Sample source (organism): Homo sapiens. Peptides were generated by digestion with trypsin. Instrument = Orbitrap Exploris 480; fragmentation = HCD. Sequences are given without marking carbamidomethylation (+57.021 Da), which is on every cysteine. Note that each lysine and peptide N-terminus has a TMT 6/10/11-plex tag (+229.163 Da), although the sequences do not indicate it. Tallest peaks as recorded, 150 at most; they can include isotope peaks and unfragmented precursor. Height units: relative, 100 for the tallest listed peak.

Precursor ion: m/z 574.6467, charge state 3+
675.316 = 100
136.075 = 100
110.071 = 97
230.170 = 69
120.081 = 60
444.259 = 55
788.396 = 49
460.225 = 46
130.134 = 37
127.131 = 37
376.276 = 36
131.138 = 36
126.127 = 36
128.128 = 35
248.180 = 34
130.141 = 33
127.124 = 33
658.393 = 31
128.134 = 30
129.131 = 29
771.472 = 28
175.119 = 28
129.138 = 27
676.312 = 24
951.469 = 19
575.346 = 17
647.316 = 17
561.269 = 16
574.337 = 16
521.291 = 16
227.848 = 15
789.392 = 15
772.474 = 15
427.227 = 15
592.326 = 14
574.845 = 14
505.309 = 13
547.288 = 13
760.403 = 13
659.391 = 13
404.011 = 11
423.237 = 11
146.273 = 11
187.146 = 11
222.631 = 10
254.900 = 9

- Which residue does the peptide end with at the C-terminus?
  The residue is arginine (R).

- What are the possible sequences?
  DDTNLYLTIPTAR [99%]

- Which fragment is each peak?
  y1 +R 175.119
y4 +PTA 444.259
y4²⁺ 222.631
y6 +TI 658.393
y7 +L 771.472
b2 +DD 460.225
b3 +T 561.269
b4 +N 675.316
b5 +L 788.396
b6 +Y 951.469
y4-NH3 427.227
a4 647.316
a5 760.403
immonium Y 136.075
tag ion 230.170
tag reporter 126.127
tag reporter 127.124
tag reporter 127.131
tag reporter 128.128
tag reporter 128.134
tag reporter 129.131
tag reporter 129.138
tag reporter 130.134
tag reporter 130.141
tag reporter 131.138
y6 isotope 659.391
y7 isotope 772.474

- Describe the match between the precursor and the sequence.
  Referenced to the computed m/z of 574.6472, the error is -0.9 ppm.

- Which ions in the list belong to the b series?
  b2, b3, b4, b5 and b6.

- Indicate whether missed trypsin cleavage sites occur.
  No missed cleavages.